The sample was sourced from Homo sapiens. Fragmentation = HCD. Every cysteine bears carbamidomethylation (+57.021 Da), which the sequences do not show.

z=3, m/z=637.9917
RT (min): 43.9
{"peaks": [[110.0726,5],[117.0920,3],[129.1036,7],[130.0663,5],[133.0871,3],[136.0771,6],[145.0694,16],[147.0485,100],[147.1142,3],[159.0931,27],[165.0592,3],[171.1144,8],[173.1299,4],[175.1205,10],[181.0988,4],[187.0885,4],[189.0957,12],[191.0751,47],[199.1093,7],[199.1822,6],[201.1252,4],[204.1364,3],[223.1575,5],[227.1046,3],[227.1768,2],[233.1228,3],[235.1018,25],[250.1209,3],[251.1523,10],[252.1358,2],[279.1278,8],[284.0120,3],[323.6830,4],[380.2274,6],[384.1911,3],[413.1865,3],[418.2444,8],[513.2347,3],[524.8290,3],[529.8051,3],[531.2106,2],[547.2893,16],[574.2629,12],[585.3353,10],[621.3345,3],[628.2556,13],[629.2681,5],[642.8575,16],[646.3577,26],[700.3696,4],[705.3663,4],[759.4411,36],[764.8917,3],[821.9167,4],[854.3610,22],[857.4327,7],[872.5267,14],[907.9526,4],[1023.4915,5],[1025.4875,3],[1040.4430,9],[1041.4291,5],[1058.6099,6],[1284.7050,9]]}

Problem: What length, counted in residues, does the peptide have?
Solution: Residues: 16.

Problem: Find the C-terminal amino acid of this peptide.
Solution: R = arginine.

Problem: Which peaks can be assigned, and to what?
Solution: 175.1205 y1, 418.2444 y3, 547.2893 y4, 646.3577 y5, 323.6830 y5++, 759.4411 y6, 380.2274 y6++, 872.5267 y7, 1058.6099 y8, 529.8051 y8++, 1284.7050 y10, 642.8575 y10++, 700.3696 y11++, 764.8917 y12++, 821.9167 y13++, 857.4327 y14++, 907.9526 y15++, 199.1093 b2, 384.1911 b4, 513.2347 b5, 854.3610 b8, 1040.4430 b9, 181.0988 b2-H2O, 252.1358 b3-H2O, 171.1144 a2, 199.1822 internal IL-CO, 227.1046 internal PE, 227.1768 internal IL, 413.1865 internal PEW, 159.0931 W immonium

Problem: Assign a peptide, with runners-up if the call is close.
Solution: {"PTANEDPEWILVEKDR": "99%"}